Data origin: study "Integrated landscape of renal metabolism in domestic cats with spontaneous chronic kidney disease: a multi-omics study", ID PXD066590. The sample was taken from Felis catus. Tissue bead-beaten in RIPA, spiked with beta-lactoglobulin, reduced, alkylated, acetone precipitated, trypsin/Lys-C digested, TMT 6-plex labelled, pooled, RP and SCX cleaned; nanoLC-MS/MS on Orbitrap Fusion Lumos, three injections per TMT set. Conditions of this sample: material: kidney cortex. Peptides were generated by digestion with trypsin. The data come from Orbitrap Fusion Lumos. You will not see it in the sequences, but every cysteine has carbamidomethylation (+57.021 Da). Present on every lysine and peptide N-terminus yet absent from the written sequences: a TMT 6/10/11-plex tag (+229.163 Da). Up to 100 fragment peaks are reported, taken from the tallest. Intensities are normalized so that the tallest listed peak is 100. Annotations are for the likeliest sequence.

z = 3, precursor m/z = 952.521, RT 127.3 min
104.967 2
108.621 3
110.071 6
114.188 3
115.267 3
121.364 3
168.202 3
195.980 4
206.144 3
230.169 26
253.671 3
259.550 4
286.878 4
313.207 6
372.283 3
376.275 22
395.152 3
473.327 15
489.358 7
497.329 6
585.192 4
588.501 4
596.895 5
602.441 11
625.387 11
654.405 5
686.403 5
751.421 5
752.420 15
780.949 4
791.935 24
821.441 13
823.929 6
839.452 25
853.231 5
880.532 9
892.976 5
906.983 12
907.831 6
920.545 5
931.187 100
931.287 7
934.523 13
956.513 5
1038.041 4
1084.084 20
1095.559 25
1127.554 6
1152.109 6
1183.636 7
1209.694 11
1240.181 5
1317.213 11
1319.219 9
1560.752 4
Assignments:
intact tag 230.17
y1 376.28
y2 489.36
b3-CH4SO 497.33
y3 602.44
b4-CH4SO 625.39
b8²⁺ 686.40
b10²⁺ 823.93
y5 880.53
precursor-CH4SO³⁺ 931.19
y14²⁺ 1084.08
b15²⁺ 1127.55
y16²⁺ 1183.64
y8 1209.69
y17²⁺ 1240.18
Likeliest peptide: M[+15.9949]LAQPLKDCDTEVYDIIK (very strong, 99%)
PTMs: oxidation on M1; Molecular formula: C118[13C]12H214N25[15N]3O38S2; Intensity explained: 47%; Bonds covered: 9 of 17; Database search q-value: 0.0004; Protein: Serine hydroxymethyltransferase (SHMT1, A0ABI7XTY9); Location: 21-38; Species: Felis catus; Measured neutral mass: 2854.541 Da